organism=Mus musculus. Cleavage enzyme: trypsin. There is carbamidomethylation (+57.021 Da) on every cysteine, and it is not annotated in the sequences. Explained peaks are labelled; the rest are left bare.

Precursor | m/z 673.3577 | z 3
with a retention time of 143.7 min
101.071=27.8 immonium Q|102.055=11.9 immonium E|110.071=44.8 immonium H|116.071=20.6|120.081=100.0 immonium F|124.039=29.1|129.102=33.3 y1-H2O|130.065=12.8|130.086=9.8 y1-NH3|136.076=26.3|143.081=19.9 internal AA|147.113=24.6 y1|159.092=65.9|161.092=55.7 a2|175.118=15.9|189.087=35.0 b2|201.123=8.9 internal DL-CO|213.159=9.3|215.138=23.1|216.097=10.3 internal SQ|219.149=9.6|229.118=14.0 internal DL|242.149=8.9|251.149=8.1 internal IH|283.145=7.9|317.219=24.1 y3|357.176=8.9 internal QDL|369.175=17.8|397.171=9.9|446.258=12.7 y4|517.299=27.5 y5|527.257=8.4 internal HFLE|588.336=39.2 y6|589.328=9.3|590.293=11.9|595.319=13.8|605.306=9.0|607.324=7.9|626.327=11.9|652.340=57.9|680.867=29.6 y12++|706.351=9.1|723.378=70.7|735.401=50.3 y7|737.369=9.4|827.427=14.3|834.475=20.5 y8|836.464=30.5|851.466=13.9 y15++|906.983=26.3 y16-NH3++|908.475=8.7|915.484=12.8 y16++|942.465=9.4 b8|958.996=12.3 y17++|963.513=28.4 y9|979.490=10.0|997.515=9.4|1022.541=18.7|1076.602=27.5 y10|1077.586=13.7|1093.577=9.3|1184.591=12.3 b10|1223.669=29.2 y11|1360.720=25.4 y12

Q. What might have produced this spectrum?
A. TSQDLIHFLEVFAAEGLK
Conf.: almost certain
Alternative assignments: none

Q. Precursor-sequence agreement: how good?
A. Theoretical m/z = 673.3580, thus error = -0.4 ppm.